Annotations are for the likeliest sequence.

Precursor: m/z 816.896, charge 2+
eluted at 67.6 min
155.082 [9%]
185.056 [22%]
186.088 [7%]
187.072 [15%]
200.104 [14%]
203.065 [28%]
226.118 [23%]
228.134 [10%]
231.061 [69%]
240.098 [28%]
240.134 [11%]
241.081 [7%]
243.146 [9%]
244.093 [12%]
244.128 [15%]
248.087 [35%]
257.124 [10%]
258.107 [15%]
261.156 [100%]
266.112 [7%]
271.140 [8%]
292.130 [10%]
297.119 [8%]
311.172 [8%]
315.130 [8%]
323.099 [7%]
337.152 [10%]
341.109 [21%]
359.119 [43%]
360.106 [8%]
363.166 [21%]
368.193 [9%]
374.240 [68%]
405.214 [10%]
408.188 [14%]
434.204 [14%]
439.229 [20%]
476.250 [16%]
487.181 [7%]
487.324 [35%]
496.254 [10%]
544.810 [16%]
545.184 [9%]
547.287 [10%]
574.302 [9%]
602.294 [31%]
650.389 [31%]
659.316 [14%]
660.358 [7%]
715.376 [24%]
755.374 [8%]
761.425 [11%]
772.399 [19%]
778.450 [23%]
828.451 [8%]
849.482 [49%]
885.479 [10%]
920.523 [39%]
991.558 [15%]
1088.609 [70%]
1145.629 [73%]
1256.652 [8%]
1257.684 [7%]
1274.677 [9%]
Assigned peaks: [(261.156, "y(2) +NK"), (374.240, "y(3) +I"), (487.324, "y(4) +I"), (650.389, "y(5) +Y"), (778.450, "y(6) +Q"), (849.482, "y(7) +A"), (920.523, "y(8) +A"), (991.558, "y(9) +A"), (1088.609, "y(10) +P"), (544.810, "y(10) 2+"), (1145.629, "y(11) +G"), (1274.677, "y(12) +Q[+0.9840]"), (231.061, "b(2) +DD"), (359.119, "b(3) +Q"), (545.184, "b(5) +Q[+0.9840]G"), (243.146, "y(2)-H2O"), (244.128, "y(2)-NH3"), (761.425, "y(6)-NH3"), (341.109, "b(3)-H2O"), (203.065, "a(2)"), (155.082, "internal-GP"), (187.072, "internal-Q[+0.9840]G"), (200.104, "internal-AQ"), (226.118, "internal-GPA"), (228.134, "internal-IN"), (240.134, "internal-PAA"), (244.093, "internal-DQ"), (258.107, "internal-QQ[+0.9840]"), (271.140, "internal-AAQ"), (292.130, "internal-QY"), (311.172, "internal-PAAA"), (315.130, "internal-QQ[+0.9840]G"), (363.166, "internal-AQY"), (405.214, "internal-QYI"), (434.204, "internal-AAQY"), (439.229, "internal-PAAAQ"), (476.250, "internal-AQYI"), (602.294, "internal-PAAAQY")]
Possible peptides: {"DDQQ[+0.9840]GPAAAQYIINK": "99%"}
Modified residues: deamidation on Q4; Formula: C70H109N19O26; Calculated monoisotopic mass: 1631.7791 Da; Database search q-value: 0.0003; From protein: Leucine/isoleucine/valine transporter subunit, periplasmic-binding component of ABC superfamily (livK1, Q1LKG9); Precursor neutral mass: 1631.777 Da; Residues whose order the peaks leave open: N14-K15

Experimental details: The sample was sourced from Cupriavidus metallidurans CH34. Conditions of this sample: medium: Tris-buffered mineral salt medium with sodium gluconate. Protein digestion was performed with trypsin. Instrument and fragmentation method: Orbitrap Exploris 480, HCD.